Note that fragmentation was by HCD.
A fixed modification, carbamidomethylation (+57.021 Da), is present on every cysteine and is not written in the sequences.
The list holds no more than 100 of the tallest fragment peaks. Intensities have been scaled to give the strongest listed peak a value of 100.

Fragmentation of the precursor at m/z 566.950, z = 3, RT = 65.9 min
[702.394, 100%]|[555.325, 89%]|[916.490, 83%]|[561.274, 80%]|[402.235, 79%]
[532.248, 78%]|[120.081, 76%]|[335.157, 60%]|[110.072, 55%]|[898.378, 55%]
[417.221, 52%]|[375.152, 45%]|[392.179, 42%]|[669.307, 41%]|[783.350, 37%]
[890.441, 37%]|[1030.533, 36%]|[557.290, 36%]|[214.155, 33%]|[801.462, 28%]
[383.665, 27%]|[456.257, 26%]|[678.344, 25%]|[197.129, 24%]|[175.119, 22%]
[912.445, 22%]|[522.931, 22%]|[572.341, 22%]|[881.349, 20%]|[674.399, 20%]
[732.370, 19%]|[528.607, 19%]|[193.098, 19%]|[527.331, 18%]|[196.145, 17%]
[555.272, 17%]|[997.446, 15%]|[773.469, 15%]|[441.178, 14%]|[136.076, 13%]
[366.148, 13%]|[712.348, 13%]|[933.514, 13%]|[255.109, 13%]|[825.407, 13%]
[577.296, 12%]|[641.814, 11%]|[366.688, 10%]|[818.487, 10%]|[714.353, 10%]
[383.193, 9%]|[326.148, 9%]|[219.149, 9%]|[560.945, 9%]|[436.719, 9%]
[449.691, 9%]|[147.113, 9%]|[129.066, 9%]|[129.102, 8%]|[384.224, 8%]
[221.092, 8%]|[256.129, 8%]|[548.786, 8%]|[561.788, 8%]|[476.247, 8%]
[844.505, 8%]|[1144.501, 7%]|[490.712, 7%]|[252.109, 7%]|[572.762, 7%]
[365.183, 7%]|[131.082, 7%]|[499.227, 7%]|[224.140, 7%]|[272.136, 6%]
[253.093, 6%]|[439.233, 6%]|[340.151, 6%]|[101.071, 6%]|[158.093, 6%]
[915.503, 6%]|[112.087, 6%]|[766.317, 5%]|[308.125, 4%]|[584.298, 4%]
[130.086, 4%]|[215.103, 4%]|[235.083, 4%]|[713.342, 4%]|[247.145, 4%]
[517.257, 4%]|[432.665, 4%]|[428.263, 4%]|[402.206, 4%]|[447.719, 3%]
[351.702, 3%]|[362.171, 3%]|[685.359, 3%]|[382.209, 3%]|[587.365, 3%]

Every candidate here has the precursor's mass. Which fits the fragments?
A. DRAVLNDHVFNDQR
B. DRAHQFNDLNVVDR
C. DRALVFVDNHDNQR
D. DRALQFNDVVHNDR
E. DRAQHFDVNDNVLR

Choose C, DRALVFVDNHDNQR. Matches (b and y ions) = 8 for A, 3 for B, 23 for C, 4 for D and 3 for E.

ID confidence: 0.99
Peak labels:
702.394 → b6+
555.325 → b5+
916.490 → b8+
561.274 → precursor-NH3+++
532.248 → y4+
120.081 → immonium F
335.157 → y5++
110.072 → immonium H
898.378 → y7+
417.221 → y3+
392.179 → y6++
669.307 → y5+
783.350 → y6+
1030.533 → b9+
801.462 → b7+
383.665 → y6-NH3++
456.257 → b4+
175.119 → y1+
881.349 → y7-NH3+
674.399 → a6+
528.607 → y13+++
527.331 → a5+
997.446 → y8+
773.469 → a7+
441.178 → y7-NH3++
255.109 → b2-NH3+
641.814 → b11++
714.353 → y12++
326.148 → b3-NH3+
219.149 → internal-VF-CO
560.945 → precursor-H2O+++
449.691 → y7++
490.712 → y8-NH3++
252.109 → internal-NH
572.762 → y9++
499.227 → y8++
272.136 → b2+
253.093 → internal-HD
439.233 → b4-NH3+
101.071 → immonium Q
158.093 → y1-NH3+
112.087 → immonium R-NH3
766.317 → y6-NH3+
584.298 → b10++
215.103 → internal-VD
247.145 → internal-VF
428.263 → a4+
351.702 → b6++
362.171 → internal-FVD